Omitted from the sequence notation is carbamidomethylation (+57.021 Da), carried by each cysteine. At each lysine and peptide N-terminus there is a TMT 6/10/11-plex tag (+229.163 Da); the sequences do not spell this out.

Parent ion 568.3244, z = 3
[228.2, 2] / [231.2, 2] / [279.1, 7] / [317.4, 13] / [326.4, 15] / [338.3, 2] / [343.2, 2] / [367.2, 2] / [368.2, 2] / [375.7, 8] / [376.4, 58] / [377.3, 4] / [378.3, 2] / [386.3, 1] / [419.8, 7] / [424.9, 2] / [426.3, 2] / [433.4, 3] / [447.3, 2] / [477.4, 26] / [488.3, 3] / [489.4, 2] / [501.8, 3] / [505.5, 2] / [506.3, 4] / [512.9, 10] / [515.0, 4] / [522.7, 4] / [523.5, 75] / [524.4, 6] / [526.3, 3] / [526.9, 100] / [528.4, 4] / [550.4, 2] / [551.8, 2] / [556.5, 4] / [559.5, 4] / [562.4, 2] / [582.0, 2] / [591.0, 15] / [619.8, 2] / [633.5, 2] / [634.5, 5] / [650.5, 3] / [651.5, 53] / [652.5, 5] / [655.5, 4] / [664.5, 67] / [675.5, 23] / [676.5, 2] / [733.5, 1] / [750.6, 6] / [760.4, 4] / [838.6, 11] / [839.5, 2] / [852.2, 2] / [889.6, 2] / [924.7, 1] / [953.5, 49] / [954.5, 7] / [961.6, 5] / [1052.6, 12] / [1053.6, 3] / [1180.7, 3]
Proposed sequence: ANLFYDVQFK
Match confidence: almost certain
Theoretical neutral mass: 1701.9496 Da | Precursor error: +1.0 ppm | Matched intensity: 86% | Cleavages seen: 7 of 9 | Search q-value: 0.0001 | Protein: ATP-dependent DNA helicase Q5 (RECQL5, O94762) | Neutral mass: 1701.951 Da | Residues whose order the peaks leave open: A1-L3
Fragment matches:
[228.2, 2] (?) / [231.2, 2] (?) / [279.1, 7] (?) / [317.4, 13] (y_3-H2O++) / [326.4, 15] (y_3++) / [338.3, 2] (?) / [343.2, 2] (?) / [367.2, 2] (?) / [368.2, 2] (?) / [375.7, 8] (y_4++) / [376.4, 58] (y_1) / [377.3, 4] (y_1 M+1) / [378.3, 2] (?) / [386.3, 1] (?) / [419.8, 7] (b_5++) / [424.9, 2] (?) / [426.3, 2] (?) / [433.4, 3] (y_5++) / [447.3, 2] (?) / [477.4, 26] (b_6++) / [488.3, 3] (?) / [489.4, 2] (?) / [501.8, 3] (?) / [505.5, 2] (?) / [506.3, 4] (?) / [512.9, 10] (?) / [515.0, 4] (y_6++) / [522.7, 4] (?) / [523.5, 75] (y_2) / [524.4, 6] (y_2 M+1) / [526.3, 3] (?) / [526.9, 100] (b_7++) / [528.4, 4] (b_3) / [550.4, 2] (?) / [551.8, 2] (?) / [556.5, 4] (?) / [559.5, 4] (?) / [562.4, 2] (?) / [582.0, 2] (?) / [591.0, 15] (b_8++) / [619.8, 2] (?) / [633.5, 2] (y_3-H2O) / [634.5, 5] (y_3-NH3) / [650.5, 3] (?) / [651.5, 53] (y_3) / [652.5, 5] (y_3 M+1) / [655.5, 4] (b_9-H2O++) / [664.5, 67] (b_9++) / [675.5, 23] (b_4) / [676.5, 2] (b_4 M+1) / [733.5, 1] (?) / [750.6, 6] (y_4) / [760.4, 4] (?) / [838.6, 11] (b_5) / [839.5, 2] (b_5 M+1) / [852.2, 2] (?) / [889.6, 2] (?) / [924.7, 1] (?) / [953.5, 49] (b_6) / [954.5, 7] (b_6 M+1) / [961.6, 5] (?) / [1052.6, 12] (b_7) / [1053.6, 3] (b_7 M+1) / [1180.7, 3] (b_8)

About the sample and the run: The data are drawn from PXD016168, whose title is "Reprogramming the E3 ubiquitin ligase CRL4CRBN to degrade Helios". Sampled organism(s): Homo sapiens. Sample conditions: run type: fraction series; strain: Jurkat; material: cells; health: T-cell acute lymphoblastic leukemia cell line; time: 4 hours; tmt channels: vehicle (DMSO) x3, ALV1 1 µM, ALV2 1 µM; fraction: 12. Proteins were proteolysed with trypsin. The fragmentation method was CID, and the measurements were made on Orbitrap Fusion Lumos. Expect fragment mass errors of up to 0.5 m/z.